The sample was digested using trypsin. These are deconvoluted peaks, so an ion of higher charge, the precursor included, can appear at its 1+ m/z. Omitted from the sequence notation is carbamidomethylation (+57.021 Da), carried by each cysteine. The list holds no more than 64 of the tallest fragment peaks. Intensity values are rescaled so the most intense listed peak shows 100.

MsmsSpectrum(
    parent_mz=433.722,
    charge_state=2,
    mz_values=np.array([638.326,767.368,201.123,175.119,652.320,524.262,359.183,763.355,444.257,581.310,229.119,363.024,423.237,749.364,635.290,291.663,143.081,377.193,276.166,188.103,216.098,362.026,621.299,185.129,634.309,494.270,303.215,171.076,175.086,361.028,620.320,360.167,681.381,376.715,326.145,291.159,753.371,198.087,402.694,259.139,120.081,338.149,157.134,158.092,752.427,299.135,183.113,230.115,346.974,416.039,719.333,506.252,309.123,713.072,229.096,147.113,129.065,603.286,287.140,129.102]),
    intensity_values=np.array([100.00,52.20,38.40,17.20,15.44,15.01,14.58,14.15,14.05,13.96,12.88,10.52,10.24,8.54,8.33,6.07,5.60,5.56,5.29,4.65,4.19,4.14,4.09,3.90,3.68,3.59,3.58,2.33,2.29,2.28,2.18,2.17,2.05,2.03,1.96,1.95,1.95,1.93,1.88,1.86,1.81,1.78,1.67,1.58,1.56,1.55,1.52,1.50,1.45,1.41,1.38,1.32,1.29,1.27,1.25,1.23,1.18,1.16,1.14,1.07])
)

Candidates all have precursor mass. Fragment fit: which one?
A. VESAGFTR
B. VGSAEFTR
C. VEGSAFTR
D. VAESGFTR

C = VEGSAFTR.

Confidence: 99%
Peak assignments: F immonium = 120.081, y1-NH3 = 158.092, y1 = 175.119, GSA-H2O internal = 198.087, a2 = 201.123, GSA internal = 216.098, b2 = 229.119, y2-NH3 = 259.139, y2 = 276.166, y5++ = 291.159, y3 = 423.237, y4 = 494.270, y5 = 581.310, y6-H2O = 620.320, y6-NH3 = 621.299, y6 = 638.326, y7-H2O = 749.364, y7 = 767.368